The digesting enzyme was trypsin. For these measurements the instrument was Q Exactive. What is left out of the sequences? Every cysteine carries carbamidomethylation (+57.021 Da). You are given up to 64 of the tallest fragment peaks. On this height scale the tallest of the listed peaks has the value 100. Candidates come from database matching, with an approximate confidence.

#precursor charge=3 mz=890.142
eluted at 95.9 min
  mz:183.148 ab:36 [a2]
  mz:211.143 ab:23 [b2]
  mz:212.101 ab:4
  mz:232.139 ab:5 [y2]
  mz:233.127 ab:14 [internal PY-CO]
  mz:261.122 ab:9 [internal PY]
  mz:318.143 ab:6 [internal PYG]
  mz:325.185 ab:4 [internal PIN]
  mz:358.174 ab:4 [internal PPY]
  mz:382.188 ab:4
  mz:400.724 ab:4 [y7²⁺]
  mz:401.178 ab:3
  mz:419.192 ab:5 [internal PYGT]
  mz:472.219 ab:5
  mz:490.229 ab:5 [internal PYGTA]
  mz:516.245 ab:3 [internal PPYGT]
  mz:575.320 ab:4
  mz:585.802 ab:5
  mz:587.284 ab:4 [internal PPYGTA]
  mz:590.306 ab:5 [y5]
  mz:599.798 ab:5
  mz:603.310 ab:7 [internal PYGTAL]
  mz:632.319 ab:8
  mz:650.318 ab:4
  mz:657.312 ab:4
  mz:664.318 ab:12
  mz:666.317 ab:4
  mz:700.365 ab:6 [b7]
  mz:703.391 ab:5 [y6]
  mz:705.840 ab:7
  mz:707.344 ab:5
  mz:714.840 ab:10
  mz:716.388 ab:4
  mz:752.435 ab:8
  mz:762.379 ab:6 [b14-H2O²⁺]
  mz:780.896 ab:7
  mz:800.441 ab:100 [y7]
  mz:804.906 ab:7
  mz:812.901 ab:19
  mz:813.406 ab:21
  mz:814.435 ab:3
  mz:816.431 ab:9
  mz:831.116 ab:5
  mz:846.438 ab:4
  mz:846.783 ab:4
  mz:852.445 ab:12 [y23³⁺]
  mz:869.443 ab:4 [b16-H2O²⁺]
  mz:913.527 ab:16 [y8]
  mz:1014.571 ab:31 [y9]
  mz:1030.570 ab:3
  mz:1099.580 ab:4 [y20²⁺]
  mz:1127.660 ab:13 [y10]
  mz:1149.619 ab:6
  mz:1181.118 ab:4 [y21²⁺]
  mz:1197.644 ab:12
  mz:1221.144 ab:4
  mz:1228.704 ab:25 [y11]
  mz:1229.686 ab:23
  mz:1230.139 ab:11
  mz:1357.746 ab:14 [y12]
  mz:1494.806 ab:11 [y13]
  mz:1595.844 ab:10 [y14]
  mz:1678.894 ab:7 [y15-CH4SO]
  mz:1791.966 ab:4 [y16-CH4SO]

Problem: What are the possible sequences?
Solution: IPPYGTALLM[Oxidation]THETLTIPINMIGR
Confidence in the match: very high, 99%
Also possible: -